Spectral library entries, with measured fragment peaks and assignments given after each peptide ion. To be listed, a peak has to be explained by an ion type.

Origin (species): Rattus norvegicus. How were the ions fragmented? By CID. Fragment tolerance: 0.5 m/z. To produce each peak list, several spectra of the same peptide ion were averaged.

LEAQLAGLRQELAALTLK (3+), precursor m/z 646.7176
243.1 [9] b2,
442.2 [3] b4,
476.7 [5] b9++,
540.9 [4] b10++,
545.4 [3] y5,
555.2 [6] b5,
556.2 [2] b5 M+1,
572.1 [17] y10++,
605.2 [10] b11++,
616.3 [8] y6,
617.4 [2] y6 M+1,
626.3 [8] b6,
628.4 [9] y11++,
657.1 [36] y12++,
662.0 [6] b12++,
683.3 [3] b7,
684.3 [1] b7 M+1,
692.6 [46] y13++,
729.4 [6] y7,
730.5 [2] y7 M+1,
732.9 [3] b14++,
749.2 [23] y14++,
796.4 [4] b8,
797.4 [2] b8 M+1,
813.2 [16] y15++,
848.7 [100] y16++,
858.4 [3] y8,
859.4 [2] y8 M+1,
913.2 [9] y17++
How sure: confident, 99%

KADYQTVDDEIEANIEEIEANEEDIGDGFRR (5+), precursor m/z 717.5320
606.4 [16] b5,
639.9 [27] b11++,
689.8 [80] y12++,
707.3 [15] y6 or b6,
754.6 [100] y13++,
769.6 [62] y20+++,
797.1 [18] b14++,
806.3 [19] b7,
807.3 [62] y21+++,
811.2 [50] y14++,
853.4 [16] b15++,
875.4 [79] y15++,
917.9 [13] b16++,
921.4 [33] b8,
922.4 [13] b8 M+1,
926.9 [42] y24+++,
940.1 [87] y16++,
982.2 [40] b17++,
996.7 [13] y17++,
1039.1 [9] b18++,
1053.8 [13] y18++,
1089.1 [8] y19++,
1103.7 [9] b19++,
1153.7 [22] y20++,
1165.4 [15] b10,
1166.5 [9] b10 M+1
How sure: confident, 99%

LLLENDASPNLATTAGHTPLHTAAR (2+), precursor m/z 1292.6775
765.5 [100] y7,
766.5 [39] y7 M+1,
856.3 [21] b8,
866.5 [55] y8,
867.6 [16] y8 M+1,
935.3 [73] b9-H2O or y19-H2O++,
944.0 [87] y19++,
1003.6 [27] y9,
1058.8 [27] y21++,
1060.6 [59] y10,
1061.7 [27] y10 M+1,
1123.3 [14] y22++,
1131.6 [30] y11,
1132.5 [18] y11 M+1,
1179.9 [24] y23++,
1180.5 [22] b11,
1214.7 [16] y12-H2O,
1232.6 [35] y12,
1333.6 [38] y13,
1404.6 [33] y14,
1405.6 [21] y14 M+1,
1710.9 [15] y17-H2O,
1718.9 [25] b17,
1728.8 [76] y17,
1729.9 [74] y17 M+1,
1801.8 [14] b18-H2O,
1816.0 [23] y18,
1816.9 [17] y18 M+1,
1887.0 [31] y19,
1888.0 [21] y19 M+1
How sure: confident, 99%

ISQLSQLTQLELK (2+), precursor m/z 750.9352
260.2 [17] y2,
329.2 [10] b3,
389.4 [26] y3,
425.3 [8] b4-NH3,
442.2 [20] b4,
502.3 [66] y4,
503.3 [12] y4 M+1,
511.2 [10] b5-H2O,
529.2 [9] b5,
612.3 [7] y5-H2O,
613.4 [8] y5-NH3,
630.4 [37] y5,
631.4 [8] y5 M+1,
651.3 [45] y11++,
657.3 [21] b6,
658.2 [10] b6 M+1,
694.3 [9] y12++,
731.4 [100] y6,
732.5 [46] y6 M+1,
770.5 [19] b7,
844.4 [51] y7,
845.4 [16] y7 M+1,
871.4 [16] b8,
954.3 [7] y8-H2O,
955.6 [7] y8-NH3,
972.5 [38] y8,
973.6 [14] y8 M+1,
999.4 [60] b9,
1000.5 [32] b9 M+1,
1042.5 [9] y9-NH3,
1059.6 [97] y9,
1060.6 [43] y9 M+1,
1094.5 [10] b10-H2O,
1095.6 [10] b10-NH3,
1112.5 [43] b10,
1113.5 [21] b10 M+1,
1172.6 [25] y10,
1173.6 [14] y10 M+1,
1223.5 [14] b11-H2O,
1224.4 [8] b11-H2O M+1,
1241.4 [33] b11,
1242.5 [23] b11 M+1,
1336.6 [11] b12-H2O,
1354.5 [32] b12,
1355.6 [21] b12 M+1
How sure: confident, 99%